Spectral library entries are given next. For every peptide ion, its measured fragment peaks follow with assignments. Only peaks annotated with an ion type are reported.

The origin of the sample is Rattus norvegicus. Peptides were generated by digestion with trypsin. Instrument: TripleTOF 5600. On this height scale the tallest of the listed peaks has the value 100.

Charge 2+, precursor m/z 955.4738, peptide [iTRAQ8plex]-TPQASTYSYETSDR
136.075 30 immonium Y
175.118 100 y1
297.153 30 internal PQA
305.214 30 tag ion
360.156 24 y3-NH3
406.266 76 b1
478.228 61 y4
753.315 20 y6-NH3
857.360 18 y7
872.470 12 b6-H2O
946.442 24 p-H2O^2+
1020.412 20 y8
1121.458 30 y9
1122.572 27 b8-H2O
1208.508 12 y10
1279.554 33 y11
1486.615 12 y13-H2O
Match confidence: 0.99